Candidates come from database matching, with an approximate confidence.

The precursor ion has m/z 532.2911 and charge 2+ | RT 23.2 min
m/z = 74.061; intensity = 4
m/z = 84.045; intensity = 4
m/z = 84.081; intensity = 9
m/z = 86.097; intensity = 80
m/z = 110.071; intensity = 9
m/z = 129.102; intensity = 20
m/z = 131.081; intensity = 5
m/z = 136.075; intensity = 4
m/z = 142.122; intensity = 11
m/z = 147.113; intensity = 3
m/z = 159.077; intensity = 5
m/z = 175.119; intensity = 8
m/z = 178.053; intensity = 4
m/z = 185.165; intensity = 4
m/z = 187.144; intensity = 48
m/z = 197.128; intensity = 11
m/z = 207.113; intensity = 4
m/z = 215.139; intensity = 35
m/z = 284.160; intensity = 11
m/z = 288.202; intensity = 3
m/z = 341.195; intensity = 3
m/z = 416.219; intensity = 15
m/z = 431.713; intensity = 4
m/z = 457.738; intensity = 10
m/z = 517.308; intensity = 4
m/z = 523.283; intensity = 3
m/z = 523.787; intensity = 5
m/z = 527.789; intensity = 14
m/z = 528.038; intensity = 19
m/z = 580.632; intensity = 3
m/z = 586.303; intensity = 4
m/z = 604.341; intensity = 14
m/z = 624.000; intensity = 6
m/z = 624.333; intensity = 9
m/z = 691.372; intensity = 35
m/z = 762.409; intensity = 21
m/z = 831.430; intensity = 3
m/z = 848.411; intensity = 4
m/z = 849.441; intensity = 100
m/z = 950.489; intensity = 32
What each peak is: 74.061: imm(T), 84.045: imm(Q-NH3), 86.097: imm(L/I), 131.081: internal SA-CO, 159.077: internal SA, 175.119: y1+, 187.144: a2+, 197.128: b2-H2O+, 215.139: b2+, 284.160: b3-H2O+, 288.202: y2+, 416.219: y8-H2O++, 517.308: y4+, 523.283: precursor-H2O++, 604.341: y5+, 691.372: y6+, 762.409: y7+, 831.430: y8-H2O+, 849.441: y8+, 950.489: y9+
Peptide matches:
  ITSASSQTLR 99%
Modifications: none; Chemical formula: C43H78N14O17; Precursor error: +0.7 ppm; Protein match: Mitochondrial tRNA methylthiotransferase CDK5RAP1 (CDK5RAP1, Q96SZ6); Measured neutral mass: 1062.568 Da; Residues whose order the peaks leave open: Q7-T8

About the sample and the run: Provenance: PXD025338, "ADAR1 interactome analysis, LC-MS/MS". Organism: Homo sapiens. Experimental condition: strain: HEK-293T; material: cells. Digest: trypsin. The instrument in this experiment was Q Exactive; ions were fragmented by HCD.